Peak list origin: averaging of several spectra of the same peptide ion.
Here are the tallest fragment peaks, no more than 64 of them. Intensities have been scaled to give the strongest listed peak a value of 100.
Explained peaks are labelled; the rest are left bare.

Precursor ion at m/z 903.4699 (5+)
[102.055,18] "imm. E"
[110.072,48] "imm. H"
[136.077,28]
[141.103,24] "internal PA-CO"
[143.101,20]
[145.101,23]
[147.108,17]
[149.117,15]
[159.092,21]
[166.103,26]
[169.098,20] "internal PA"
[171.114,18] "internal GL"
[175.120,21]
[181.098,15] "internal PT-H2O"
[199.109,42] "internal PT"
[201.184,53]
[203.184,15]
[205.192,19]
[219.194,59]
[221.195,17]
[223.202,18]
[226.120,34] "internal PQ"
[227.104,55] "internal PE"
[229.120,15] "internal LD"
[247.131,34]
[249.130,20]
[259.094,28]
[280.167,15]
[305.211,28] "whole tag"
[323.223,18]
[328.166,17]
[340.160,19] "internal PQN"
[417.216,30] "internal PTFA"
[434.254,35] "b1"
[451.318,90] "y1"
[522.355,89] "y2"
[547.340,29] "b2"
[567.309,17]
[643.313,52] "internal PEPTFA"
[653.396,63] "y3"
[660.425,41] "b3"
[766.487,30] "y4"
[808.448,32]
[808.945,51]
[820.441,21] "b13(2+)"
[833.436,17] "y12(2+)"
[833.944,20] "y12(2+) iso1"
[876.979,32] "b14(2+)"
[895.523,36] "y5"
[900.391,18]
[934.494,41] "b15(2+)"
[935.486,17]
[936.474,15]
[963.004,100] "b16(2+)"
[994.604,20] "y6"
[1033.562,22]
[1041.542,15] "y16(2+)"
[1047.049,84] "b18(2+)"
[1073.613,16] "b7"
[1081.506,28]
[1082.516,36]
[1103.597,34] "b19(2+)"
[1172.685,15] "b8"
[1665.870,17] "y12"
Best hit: [+304.2054]-ELIIADNVHGESGLDGPALPEPTFAPQNC[+57.0215]TAVELMAK[+304.2054]
Reliability: 0.99
Mods: an iTRAQ 8-plex tag on the N-terminus, carbamidomethylation on C29 and an iTRAQ 8-plex tag on K37; Elemental formula: C184[13C]14H318N50[15N]2O63S2; Share of listed intensity explained: 64%; Taxon: Escherichia coli

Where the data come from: The sample under study is from Escherichia coli. These are HCD spectra.